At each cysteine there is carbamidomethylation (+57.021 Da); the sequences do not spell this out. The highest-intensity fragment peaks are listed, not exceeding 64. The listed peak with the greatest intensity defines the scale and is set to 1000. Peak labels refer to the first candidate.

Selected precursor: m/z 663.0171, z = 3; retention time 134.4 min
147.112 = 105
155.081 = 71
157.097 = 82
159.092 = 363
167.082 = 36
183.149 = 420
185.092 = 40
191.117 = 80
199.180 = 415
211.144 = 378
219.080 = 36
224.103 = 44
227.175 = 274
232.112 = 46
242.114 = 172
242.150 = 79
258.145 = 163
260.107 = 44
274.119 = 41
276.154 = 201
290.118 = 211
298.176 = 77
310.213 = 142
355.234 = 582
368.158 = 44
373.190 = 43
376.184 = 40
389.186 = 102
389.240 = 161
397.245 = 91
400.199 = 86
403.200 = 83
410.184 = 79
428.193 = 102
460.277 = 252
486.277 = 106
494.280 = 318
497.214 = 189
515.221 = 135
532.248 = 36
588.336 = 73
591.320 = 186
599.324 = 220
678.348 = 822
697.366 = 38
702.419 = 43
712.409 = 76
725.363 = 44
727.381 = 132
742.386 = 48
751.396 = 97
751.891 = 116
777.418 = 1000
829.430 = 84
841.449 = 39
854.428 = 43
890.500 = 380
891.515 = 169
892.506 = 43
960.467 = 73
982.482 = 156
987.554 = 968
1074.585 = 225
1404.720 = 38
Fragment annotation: 147.112 y1; 276.154 y2; 389.240 y3; 460.277 y4; 591.320 y5; 678.348 y6; 777.418 y7; 890.500 y8; 987.554 y9; 494.280 y9^2; 1074.585 y10; 1404.720 y13; 751.396 y14^2; 227.175 b2; 355.234 b3; 486.277 b4; 727.381 b7; 258.145 y2-H2O; 742.386 y14-H2O^2; 982.482 b9-H2O; 199.180 a2; 155.081 int. PG; 157.097 int. SP-CO; 167.082 int. SP-H2O; 183.149 int. PL-CO; 185.092 int. SP; 211.144 int. PL; 219.080 int. SM; 224.103 int. PGS-H2O; 232.112 int. QM-CO; 242.114 int. PGS; 242.150 int. LQ; 260.107 int. QM; 274.119 int. SW; 290.118 int. SMA; 298.176 int. SPL; 310.213 int. PLV; 373.190 int. LQM; 389.186 int. VSMA; 397.245 int. SPLV; 403.200 int. SMAI; 428.193 int. PGSW; 515.221 int. PGSWS; 599.324 int. PLVSMA; 159.092 imm W; 751.891 y14^2 M+1
Possible identities: {"LLQMPGSWSPLVSMAIEK": "high"}
Modified residues: none | Elemental formula: C90H147N21O25S2 | Calculated mass: 1986.0318 Da | Error: -1.2 ppm | Share of listed intensity explained: 88% | Protein match: Methylisocitrate lyase (B9G79_06765, A0A1Z3N732) | Position in protein: 24-41 | Observed mass: 1986.029 Da | Order not shown by the fragments: G6-S7

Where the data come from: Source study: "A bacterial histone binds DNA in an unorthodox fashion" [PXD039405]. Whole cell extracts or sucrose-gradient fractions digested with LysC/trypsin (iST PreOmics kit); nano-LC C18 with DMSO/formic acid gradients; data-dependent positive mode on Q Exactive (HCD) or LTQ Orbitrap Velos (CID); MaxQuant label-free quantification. Sample details: organism: Bdellovibrio bacteriovorus; material: cells; extract: whole cell extract; method: Q Exactive, HCD, 120 min gradient. The proteins were cleaved with trypsin. The method of fragmentation was HCD.